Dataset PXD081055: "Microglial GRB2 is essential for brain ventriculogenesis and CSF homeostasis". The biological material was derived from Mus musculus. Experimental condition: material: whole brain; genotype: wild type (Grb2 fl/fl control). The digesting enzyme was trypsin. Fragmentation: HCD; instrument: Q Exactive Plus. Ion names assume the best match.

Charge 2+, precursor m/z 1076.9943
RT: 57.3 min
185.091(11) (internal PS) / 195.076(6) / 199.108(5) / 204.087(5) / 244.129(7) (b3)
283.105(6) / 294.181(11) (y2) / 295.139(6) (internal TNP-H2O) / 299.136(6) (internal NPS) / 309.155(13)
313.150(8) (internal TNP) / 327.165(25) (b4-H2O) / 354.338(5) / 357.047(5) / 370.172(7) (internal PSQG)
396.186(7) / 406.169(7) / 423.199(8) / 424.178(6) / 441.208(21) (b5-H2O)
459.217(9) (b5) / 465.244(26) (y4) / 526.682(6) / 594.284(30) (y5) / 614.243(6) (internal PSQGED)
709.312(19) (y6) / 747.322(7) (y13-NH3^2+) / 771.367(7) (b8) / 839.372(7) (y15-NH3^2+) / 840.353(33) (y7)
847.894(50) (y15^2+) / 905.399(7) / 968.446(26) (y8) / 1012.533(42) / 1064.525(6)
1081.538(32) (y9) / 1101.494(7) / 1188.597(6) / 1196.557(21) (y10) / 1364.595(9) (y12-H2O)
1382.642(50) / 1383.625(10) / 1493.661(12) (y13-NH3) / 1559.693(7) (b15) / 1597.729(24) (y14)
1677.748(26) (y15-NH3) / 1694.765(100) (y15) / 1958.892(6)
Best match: AATTNPSQGEDLKMDEGNFK 99%
PTMs: none; Formula: C89H141N25O35S; Calculated monoisotopic mass: 2151.9743 Da; Share of listed intensity explained: 72%; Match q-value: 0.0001; Taxon: Mus musculus; Neutral mass: 2151.974 Da; Residues the ladder does not order: A1-T3, T4-N5, S7-Q8, G9-E10, G17-N18, F19-K20